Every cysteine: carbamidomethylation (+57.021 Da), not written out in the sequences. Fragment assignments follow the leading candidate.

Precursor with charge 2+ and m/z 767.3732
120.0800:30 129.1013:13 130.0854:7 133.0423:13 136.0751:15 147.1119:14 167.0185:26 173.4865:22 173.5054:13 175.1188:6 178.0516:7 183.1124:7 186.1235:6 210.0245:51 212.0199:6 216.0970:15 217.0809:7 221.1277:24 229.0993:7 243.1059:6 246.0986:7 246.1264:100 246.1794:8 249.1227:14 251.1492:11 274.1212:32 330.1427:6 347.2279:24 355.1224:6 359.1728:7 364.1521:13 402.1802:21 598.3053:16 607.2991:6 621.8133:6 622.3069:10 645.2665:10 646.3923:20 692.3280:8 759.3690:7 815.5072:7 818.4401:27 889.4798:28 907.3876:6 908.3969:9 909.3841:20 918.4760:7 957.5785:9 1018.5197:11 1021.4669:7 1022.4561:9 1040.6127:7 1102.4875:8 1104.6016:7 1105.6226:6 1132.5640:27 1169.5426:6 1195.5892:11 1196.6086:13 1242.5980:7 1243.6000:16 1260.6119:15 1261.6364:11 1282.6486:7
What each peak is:
m/z 147.11: y1 +K
m/z 246.18: y2 +V
m/z 347.23: y3 +T
m/z 646.39: y5 +WL
m/z 818.44: y7 +GD
m/z 889.48: y8 +A
m/z 1018.52: y9 +E
m/z 1132.56: y10 +N
m/z 1260.61: y11 +Q
m/z 274.12: b2 +CI
m/z 402.18: b3 +Q
m/z 645.27: b5 +NE
m/z 129.10: y1-H2O
m/z 130.09: y1-NH3
m/z 1242.60: y11-H2O
m/z 1243.60: y11-NH3
m/z 621.81: y11-H2O(2+)
m/z 622.31: y11-NH3(2+)
m/z 133.04: a1
m/z 246.13: a2
Proposed peptide: CIQNEAGDWLTVK (very strong)
Molecular formula: C66H104N18O22S | Theoretical neutral mass: 1532.7293 Da | Error: +1.6 ppm | Share of listed intensity explained: 45% | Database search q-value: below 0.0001 | Observed mass: 1532.732 Da

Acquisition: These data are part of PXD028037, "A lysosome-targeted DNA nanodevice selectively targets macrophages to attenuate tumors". The sample was obtained from Mus musculus. Proteolysis was carried out with trypsin. Tandem mass spectra were obtained on Orbitrap Fusion Lumos by means of HCD fragmentation.